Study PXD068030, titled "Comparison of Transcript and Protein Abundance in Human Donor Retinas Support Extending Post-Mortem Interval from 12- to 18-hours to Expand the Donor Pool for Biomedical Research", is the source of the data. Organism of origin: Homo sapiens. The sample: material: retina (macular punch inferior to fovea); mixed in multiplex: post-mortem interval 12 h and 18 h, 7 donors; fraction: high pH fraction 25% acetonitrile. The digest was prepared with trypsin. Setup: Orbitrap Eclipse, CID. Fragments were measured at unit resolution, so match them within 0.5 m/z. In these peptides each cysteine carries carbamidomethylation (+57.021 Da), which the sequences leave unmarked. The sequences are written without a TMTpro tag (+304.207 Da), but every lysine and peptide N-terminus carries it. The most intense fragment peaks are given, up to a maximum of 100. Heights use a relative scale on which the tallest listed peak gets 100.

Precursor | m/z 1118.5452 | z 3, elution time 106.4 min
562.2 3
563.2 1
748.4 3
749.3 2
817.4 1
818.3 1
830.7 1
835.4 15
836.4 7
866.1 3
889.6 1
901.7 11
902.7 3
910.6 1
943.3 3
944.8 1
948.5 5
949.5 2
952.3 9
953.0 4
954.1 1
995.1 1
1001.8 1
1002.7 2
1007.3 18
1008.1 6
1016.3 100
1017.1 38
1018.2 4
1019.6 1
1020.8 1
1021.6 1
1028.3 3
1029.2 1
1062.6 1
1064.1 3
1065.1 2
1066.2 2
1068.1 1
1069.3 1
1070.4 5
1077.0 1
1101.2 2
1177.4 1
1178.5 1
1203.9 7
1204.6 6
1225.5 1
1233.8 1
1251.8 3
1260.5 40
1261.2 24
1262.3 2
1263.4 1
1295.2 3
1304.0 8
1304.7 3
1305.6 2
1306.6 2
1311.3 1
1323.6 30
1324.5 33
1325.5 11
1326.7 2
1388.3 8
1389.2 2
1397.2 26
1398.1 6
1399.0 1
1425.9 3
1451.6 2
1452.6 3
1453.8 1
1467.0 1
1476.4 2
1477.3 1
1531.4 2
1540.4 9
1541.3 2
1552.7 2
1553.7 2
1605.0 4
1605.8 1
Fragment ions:
562.2  y5
748.4  y6 +W
835.4  y7 +S
948.5  y8 +I
1323.6  y11 +PDY
1451.6  y12 +Q
1552.7  y13 +T
1002.7  b6
866.1  b12(2+)
901.7  b13(2+) +A
952.3  b14(2+) +T
1016.3  b15(2+) +Q
1203.9  b18(2+) +PDY
1260.5  b19(2+) +I
1304.0  b20(2+) +S
1007.3  b15-H2O(2+)
563.2  y5 M+1
836.4  y7 M+1
949.5  y8 M+1
1553.7  y13 M+1
Top candidate: EVVQELIDEYHAATQPDYISWGTQEQ
Assignment confidence: confident, 99%
Mods: only the fixed ones
Error: +2.3 ppm
Explained intensity: 50%
Residues whose order the peaks leave open: E1-L6, I7-A12, P16-Y18, G22-Q26